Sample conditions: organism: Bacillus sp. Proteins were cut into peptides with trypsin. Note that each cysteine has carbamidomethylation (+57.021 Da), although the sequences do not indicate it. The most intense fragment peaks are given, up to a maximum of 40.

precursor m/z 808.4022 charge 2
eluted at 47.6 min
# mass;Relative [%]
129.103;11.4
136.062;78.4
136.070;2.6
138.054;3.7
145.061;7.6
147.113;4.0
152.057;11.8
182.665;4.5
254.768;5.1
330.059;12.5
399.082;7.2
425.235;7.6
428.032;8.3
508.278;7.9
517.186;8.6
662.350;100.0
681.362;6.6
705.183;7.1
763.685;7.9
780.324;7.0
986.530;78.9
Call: DGSGAELPINPGPTYK (confidence 0.90)
Mods: none
Molecular formula: C71H110N18O25
Monoisotopic mass: 1614.7890 Da
Mass error: +0.6 ppm
Intensity explained: 56%
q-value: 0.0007
Order not fixed by the main ion series: D1-E6, P8-N10, P11-G12, P13-Y15
What each peak is: y6 662.350; y9 986.530; y1-H2O 129.103; b6 517.186; y4 508.278; a2 145.061; y1 147.113